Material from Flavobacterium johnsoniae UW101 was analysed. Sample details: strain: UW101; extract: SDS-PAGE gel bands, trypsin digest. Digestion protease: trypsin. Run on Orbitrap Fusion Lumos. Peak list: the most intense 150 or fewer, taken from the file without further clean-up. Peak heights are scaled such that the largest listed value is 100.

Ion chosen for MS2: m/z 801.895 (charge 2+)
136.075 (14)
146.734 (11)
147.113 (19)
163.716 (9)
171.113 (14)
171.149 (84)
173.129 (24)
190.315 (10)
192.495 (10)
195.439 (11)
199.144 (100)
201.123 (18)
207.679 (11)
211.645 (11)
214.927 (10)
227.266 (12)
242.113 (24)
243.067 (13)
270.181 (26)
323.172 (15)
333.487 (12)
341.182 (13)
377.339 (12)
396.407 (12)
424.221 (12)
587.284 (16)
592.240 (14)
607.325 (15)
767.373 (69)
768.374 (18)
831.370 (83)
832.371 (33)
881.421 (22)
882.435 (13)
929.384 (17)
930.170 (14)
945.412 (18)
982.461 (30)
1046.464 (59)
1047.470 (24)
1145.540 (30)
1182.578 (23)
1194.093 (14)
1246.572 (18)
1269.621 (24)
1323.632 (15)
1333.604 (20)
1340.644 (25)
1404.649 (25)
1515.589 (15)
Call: VVASTVTNPM(+15.99)YNYK
Estimated probability: 99%
Matched intensity: 71% | Protein match: RagB/SusD domain protein (Fjoh_3524, A5FE35) | Neutral mass: 1601.775 Da
Marked peaks: immonium Y = 136.08 | y_1 = 147.11 | internal VA = 171.11 | a_2 = 171.15 | internal TV-CO = 173.13 | b_2 = 199.14 | internal TV = 201.12 | b_3 = 270.18 | y_3 = 424.22 | y_4 = 587.28 | y_6-CH4SO = 767.37 | y_6-CH4SO isotope = 768.37 | y_6 = 831.37 | y_6 isotope = 832.37 | y_7-CH4SO = 881.42 | y_7 = 945.41 | y_8-CH4SO = 982.46 | y_8 = 1046.46 | y_8 isotope = 1047.47 | y_9 = 1145.54 | y_10-CH4SO = 1182.58 | y_10 = 1246.57 | y_11 = 1333.60 | y_12-CH4SO = 1340.64 | y_12 = 1404.65